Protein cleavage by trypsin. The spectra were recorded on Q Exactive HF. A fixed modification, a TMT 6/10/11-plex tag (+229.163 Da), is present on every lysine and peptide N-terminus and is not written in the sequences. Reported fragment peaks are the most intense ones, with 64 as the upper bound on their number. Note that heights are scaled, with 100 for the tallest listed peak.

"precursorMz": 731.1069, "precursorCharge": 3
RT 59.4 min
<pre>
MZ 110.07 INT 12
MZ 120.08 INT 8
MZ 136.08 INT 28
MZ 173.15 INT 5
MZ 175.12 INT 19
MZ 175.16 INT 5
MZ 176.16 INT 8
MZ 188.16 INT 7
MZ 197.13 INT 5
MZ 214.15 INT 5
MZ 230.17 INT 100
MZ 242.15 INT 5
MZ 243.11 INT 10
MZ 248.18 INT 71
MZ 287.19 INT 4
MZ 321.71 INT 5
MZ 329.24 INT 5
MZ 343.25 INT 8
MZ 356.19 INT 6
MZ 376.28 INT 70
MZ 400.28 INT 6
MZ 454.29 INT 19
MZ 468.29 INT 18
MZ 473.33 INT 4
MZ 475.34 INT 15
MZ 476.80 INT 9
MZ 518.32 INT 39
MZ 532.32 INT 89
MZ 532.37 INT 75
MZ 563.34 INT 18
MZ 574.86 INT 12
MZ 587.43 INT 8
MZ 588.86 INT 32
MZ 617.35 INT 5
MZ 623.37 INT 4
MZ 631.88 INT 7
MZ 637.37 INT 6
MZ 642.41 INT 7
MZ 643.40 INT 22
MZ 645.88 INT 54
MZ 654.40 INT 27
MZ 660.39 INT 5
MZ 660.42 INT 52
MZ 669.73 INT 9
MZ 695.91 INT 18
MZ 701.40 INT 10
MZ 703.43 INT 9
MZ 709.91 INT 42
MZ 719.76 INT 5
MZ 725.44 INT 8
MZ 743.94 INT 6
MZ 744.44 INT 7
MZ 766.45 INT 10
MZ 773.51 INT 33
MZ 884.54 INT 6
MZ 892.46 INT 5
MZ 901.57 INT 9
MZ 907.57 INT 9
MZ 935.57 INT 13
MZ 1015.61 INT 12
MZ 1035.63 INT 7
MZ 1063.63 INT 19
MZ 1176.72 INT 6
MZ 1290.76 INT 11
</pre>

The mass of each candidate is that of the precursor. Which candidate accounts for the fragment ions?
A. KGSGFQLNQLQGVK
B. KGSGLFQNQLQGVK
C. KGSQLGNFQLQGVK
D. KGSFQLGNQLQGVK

Candidate A.

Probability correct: 99%
Peak assignments:
120.08  imm(F)
214.15  internal QL-CO
230.17  tag ion
242.15  internal QL
243.11  internal NQ
356.19  internal QLN
376.28  y1
468.29  b5++
475.34  y2
532.32  b6++
532.37  y3
587.43  b1
588.86  b7++
637.37  b8-NH3++
642.41  y4-H2O
643.40  y4-NH3
645.88  b8++
660.42  y4
701.40  b9-NH3++
709.91  b9++
725.44  precursor-NH3+++
766.45  b10++
773.51  y5
884.54  y6-NH3
901.57  y6
907.57  a5
935.57  b5
1015.61  y7
1035.63  a6
1063.63  b6
1176.72  b7
1290.76  b8